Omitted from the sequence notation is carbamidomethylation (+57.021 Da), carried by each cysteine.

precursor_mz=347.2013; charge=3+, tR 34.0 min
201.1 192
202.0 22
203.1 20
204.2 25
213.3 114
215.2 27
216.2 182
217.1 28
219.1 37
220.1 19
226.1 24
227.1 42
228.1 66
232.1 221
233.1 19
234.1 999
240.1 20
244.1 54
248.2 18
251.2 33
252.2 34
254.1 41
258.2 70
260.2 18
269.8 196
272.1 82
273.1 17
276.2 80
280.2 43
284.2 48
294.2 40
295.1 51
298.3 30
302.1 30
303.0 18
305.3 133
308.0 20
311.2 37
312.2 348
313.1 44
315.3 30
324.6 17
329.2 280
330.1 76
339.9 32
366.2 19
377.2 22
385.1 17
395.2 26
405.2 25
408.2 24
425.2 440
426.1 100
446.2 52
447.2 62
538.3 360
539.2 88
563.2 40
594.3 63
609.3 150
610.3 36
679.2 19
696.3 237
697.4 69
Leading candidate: ETISALLHR
Match confidence: very high
Modified residues: none | Molecular formula: C45H78N14O14 | Protein match: Uncharacterized HTH-type transcriptional regulator YybA (yybA, P37503) | Residues: 122-130 | Measured neutral mass: 1038.582 Da | Stretches of unproven order: E1-T2, H8-R9
Labelled peaks: 425.2 [y3], 538.3 [y4], 312.2 [y2], 696.3 [y6], 269.8 [y4++], 216.2 [b4++], 609.3 [y5], 305.3 [y5++], 213.3 [y3++], 426.1 [y3 iso1], 539.2 [y4 iso1], 697.4 [y6 iso1], 295.1 [y2-NH3], 610.3 [y5 iso1], 405.2 [y7++]

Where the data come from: Sample from Bacillus subtilis subsp. subtilis NCIB 3610 = ATCC 6051 = DSM 10. Time-resolved study of metabolic remodeling during pellicle biofilm development in Bacillus subtilis, combining metabolomics, transcriptomics and proteomics. Biofilm cells were sampled at time points from 8 to 32 hours of growth; these runs are proteomic analyses of late biofilm time points. The sample was digested using trypsin. The data were collected using HCD fragmentation. Fragments were measured at unit resolution, so match them within 0.5 m/z.